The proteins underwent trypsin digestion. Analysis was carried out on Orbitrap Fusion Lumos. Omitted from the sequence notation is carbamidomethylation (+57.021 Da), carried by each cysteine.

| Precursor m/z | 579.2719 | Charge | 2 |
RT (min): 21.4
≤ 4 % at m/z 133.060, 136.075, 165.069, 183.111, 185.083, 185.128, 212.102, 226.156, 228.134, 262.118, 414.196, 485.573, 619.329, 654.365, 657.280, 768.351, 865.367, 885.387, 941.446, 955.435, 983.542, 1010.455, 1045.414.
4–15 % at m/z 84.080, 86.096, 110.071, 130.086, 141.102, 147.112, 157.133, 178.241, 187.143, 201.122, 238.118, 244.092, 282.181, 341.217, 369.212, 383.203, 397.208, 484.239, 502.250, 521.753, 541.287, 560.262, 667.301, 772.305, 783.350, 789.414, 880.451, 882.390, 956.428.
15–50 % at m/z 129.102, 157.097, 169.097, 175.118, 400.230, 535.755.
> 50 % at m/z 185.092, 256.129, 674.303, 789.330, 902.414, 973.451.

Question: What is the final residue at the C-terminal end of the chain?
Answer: That is arginine (R).

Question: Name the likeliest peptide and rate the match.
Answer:
- SPALDNCPQR: firm

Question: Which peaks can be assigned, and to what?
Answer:
- immonium L/I, 86.096
- PA-CO internal, 141.102
- a(2), 157.097
- AL-CO internal, 157.133
- PA internal, 169.097
- y(1), 175.118
- b(2), 185.092
- AL internal, 185.128
- a(3), 228.134
- b(3)-H2O, 238.118
- b(3), 256.129
- PAL internal, 282.181
- a(4), 341.217
- b(4), 369.212
- y(3)-NH3, 383.203
- PALD internal, 397.208
- y(3), 400.230
- ALDN internal, 414.196
- b(5), 484.239
- y(9) 2+, 535.755
- y(4), 560.262
- y(5)-NH3, 657.280
- y(5), 674.303
- y(6)-NH3, 772.305
- y(6), 789.330
- y(7)-NH3, 885.387
- y(7), 902.414
- y(8)-H2O, 955.435
- y(8)-NH3, 956.428
- y(8), 973.451
Further peaks fit a co-eluting peptide: M[Oxidation]QNTDEFTR [z=2] - y(5) 667.301, y(6) 768.351, y(7) 882.390, y(8) 1010.455